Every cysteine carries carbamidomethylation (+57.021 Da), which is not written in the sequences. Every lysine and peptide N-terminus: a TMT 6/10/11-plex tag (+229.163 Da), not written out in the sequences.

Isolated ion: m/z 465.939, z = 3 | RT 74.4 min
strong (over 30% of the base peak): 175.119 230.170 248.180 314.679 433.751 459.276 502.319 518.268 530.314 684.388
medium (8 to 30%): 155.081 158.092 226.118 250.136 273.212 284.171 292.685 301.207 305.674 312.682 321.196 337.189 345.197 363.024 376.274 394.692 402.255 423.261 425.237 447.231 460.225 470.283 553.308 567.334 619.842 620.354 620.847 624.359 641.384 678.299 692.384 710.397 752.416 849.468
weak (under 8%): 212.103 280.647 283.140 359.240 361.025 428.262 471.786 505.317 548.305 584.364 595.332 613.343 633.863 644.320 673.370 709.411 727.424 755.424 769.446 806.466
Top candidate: ATGAPGAGPGVRR (prob. 99%)
Chemical formula: C56[13C]4H103N20[15N]O17
Monoisotopic mass: 1394.7945 Da
Explained intensity: 59%
Bond coverage: 9 of 12
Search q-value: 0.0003
Stretches of unproven order: P9-R12
Ions assigned: 155.08 -> int. PG, 158.09 -> y1-NH3, 175.12 -> y1, 212.10 -> int. GPG, 226.12 -> int. GAP, 230.17 -> intact tag, 273.21 -> a1, 283.14 -> int. GAPG, 284.17 -> y5-NH3++, 292.69 -> y5++, 301.21 -> b1, 312.68 -> y6-NH3++, 321.20 -> y6++, 402.26 -> b2, 425.24 -> y9-NH3++, 433.75 -> y9++, 459.28 -> b3, 470.28 -> y4-NH3, 502.32 -> a4, 530.31 -> b4, 548.31 -> y12++, 567.33 -> y5-NH3, 584.36 -> y5, 624.36 -> y6-NH3, 641.38 -> y6, 684.39 -> b6, 752.42 -> y8-NH3, 755.42 -> b7, 769.45 -> y8, 849.47 -> y9-NH3

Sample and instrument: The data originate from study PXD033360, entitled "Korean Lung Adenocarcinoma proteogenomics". Sample origin: Homo sapiens. The sample: material: lung tissue; clinical group: never-smoker lung adenocarcinoma without EGFR or ALK alteration; extract: tryptic peptides, high-pH reversed-phase fraction, global proteome; fraction: 11. Protease used: trypsin. Instrument: Q Exactive, HCD.